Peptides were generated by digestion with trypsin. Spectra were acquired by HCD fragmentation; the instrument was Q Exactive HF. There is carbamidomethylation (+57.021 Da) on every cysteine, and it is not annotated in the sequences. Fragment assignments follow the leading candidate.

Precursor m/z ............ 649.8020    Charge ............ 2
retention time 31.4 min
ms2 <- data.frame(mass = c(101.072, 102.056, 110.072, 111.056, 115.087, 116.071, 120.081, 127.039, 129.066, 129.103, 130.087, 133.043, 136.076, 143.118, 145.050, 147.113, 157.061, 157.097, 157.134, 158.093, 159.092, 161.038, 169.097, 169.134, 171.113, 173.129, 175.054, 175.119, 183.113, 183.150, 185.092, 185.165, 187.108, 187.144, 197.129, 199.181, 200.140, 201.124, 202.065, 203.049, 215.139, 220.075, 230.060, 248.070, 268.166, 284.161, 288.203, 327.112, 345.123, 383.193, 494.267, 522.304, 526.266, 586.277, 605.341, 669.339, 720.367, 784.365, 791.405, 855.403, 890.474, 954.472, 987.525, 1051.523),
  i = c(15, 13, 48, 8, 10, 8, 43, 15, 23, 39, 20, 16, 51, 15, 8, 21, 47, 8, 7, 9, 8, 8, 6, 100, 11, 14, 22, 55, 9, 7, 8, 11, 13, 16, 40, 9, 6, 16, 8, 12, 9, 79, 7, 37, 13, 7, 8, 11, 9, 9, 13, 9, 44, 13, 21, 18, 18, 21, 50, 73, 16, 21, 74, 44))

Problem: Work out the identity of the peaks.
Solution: 220.08 [a2], 987.53 [y9-CH4SO], 855.40 [y7], 175.12 [y1], 791.41 [y7-CH4SO], 1051.52 [y9], 526.27 [y9^2+], 120.08 [imm F], 248.07 [b2], 784.37 [y6], 605.34 [y5-CH4SO], 954.47 [y8], 720.37 [y6-CH4SO], 669.34 [y5], 133.04 [a1], 890.47 [y8-CH4SO], 268.17 [int(PVA)], 494.27 [y9-CH4SO^2+], 327.11 [b3-H2O], 345.12 [b3], 383.19 [int(PVAD)], 522.30 [y4], 158.09 [y1-NH3], 288.20 [y2], 230.06 [b2-H2O], 284.16 [int(SPV)]

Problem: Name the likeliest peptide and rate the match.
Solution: CSPVADM[Oxidation]SFLR (prob. 99%)

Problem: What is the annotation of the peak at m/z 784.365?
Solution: Peak m/z 784.365 -> y6: the last 6 residues (DMSFLR), charge 1+.

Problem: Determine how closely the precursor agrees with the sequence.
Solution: A theoretical m/z of 649.7970 puts the error at +7.7 ppm.

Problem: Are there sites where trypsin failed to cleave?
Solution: Missed cleavages: none.